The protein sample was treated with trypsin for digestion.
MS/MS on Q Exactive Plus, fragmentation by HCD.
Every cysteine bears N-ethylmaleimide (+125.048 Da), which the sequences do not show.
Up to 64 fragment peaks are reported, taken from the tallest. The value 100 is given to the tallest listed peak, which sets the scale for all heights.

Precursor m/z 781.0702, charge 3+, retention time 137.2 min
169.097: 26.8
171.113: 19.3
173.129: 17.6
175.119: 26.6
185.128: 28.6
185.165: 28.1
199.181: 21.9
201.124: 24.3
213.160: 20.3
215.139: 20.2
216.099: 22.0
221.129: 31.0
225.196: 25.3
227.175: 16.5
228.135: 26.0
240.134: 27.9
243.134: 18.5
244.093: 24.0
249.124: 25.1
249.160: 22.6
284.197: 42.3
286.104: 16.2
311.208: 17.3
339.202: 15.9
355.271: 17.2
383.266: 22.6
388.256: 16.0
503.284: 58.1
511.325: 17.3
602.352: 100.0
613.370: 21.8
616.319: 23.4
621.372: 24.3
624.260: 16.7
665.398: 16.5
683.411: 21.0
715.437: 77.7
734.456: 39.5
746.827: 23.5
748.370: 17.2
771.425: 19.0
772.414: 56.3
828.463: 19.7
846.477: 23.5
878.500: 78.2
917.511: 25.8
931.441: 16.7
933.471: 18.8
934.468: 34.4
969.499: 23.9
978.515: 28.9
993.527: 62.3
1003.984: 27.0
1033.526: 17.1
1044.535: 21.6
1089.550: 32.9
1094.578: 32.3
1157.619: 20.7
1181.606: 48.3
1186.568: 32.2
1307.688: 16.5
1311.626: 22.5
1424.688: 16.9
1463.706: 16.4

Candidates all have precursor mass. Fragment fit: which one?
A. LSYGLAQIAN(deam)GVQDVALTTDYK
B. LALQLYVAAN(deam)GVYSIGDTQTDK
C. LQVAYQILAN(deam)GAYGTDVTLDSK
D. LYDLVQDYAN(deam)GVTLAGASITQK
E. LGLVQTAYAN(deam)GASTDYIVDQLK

E

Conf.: 95%
Peak labels:
m/z 171.113: b_2
m/z 185.165: int LV-CO
m/z 213.160: int LV
m/z 216.099: int GAS
m/z 228.135: int VQ
m/z 244.093: int DQ
m/z 284.197: b_3
m/z 355.271: a_4
m/z 383.266: b_4
m/z 388.256: y_3
m/z 503.284: y_4
m/z 511.325: b_5
m/z 602.352: y_5
m/z 665.398: b_7-H2O
m/z 683.411: b_7
m/z 715.437: y_6
m/z 748.370: y_14++
m/z 828.463: b_8-H2O
m/z 846.477: b_8
m/z 878.500: y_7
m/z 917.511: b_9
m/z 993.527: y_8
m/z 1089.550: b_11
m/z 1094.578: y_9
m/z 1181.606: y_10
m/z 1424.688: y_13
m/z 1463.706: b_15